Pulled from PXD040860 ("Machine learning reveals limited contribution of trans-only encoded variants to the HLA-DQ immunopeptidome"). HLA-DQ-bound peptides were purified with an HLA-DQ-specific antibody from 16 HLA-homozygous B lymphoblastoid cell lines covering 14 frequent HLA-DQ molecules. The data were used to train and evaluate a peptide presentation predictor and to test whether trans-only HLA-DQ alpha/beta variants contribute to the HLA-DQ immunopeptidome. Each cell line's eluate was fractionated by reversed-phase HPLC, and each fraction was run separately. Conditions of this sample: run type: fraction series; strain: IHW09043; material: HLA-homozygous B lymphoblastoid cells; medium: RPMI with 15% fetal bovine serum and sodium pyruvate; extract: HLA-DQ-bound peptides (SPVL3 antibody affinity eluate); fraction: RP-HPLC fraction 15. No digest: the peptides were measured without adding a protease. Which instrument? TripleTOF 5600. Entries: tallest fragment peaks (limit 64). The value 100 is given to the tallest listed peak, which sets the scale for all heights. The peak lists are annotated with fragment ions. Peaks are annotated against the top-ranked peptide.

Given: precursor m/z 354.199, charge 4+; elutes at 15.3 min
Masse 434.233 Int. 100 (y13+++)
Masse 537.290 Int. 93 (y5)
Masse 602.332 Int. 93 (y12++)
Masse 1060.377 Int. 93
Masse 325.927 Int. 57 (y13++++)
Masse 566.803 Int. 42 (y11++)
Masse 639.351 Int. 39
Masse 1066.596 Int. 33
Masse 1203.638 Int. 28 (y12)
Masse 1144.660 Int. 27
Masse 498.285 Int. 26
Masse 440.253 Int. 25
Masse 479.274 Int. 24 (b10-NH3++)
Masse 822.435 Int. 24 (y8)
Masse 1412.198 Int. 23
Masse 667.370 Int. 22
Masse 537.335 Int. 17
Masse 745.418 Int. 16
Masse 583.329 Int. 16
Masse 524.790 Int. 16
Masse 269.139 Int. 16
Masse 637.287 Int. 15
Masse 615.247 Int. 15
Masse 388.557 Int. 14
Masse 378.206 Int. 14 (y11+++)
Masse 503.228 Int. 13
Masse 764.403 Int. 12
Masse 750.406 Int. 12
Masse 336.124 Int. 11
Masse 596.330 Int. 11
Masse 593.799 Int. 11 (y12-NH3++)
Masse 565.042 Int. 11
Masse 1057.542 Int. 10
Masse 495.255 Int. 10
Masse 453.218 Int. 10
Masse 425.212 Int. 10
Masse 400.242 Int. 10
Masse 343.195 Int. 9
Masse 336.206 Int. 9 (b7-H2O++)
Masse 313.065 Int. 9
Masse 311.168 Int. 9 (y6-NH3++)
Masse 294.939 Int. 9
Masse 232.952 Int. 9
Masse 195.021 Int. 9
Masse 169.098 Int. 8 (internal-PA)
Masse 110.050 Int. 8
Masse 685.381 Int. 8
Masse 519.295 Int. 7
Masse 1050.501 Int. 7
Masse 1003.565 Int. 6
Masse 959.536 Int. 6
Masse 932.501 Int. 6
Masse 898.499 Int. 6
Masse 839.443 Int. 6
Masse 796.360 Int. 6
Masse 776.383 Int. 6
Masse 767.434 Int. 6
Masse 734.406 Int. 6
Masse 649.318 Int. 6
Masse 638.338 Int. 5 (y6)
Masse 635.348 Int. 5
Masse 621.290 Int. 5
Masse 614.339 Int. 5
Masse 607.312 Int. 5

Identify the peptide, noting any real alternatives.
{"LPAGPRPSTPGRAH": 0.99}